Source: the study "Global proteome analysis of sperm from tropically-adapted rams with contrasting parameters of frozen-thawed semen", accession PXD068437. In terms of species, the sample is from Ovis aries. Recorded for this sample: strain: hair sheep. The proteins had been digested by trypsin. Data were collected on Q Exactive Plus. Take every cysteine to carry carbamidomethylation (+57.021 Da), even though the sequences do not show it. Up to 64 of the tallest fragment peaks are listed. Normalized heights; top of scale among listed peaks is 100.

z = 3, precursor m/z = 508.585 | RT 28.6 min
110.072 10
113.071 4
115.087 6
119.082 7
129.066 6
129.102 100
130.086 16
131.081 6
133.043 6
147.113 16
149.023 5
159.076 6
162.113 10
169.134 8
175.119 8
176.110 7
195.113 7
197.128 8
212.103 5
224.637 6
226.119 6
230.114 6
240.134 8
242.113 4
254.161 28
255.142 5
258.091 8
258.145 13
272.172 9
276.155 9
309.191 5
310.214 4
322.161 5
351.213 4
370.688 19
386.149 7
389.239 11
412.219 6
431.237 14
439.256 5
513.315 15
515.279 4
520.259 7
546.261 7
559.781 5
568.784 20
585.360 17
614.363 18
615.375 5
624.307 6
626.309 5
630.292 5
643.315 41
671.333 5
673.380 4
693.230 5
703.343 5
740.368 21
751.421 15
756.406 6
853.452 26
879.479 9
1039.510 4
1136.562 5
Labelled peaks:
y1+ +R	175.119
y2+ +P	272.172
y5+ +GAL	513.315
y6+ +T	614.363
y7+ +H	751.421
y8+ +Q	879.479
y9+ +C	1039.510
y9++	520.259
y10+ +P	1136.562
y10++	568.784
b2+ +AS	159.076
y2-H2O+	254.161
y2-NH3+	255.142
y8-H2O++	431.237
y10-H2O++	559.781
y11-NH3++	624.307
b3-H2O+	242.113
a2+	131.081
internal-TGA-H2O	212.103
internal-TGA	230.114
internal-QPC	386.149
Imm-H	110.072
Imm-C(cam)	133.043
Interpretation: ASTQPCQHTGALPR (0.99)
Formula: C62H102N22O21S | Matched intensity: 32% | Measured neutral mass: 1522.733 Da | Residues whose order the peaks leave open: A1-S2, T3-Q4, G10-L12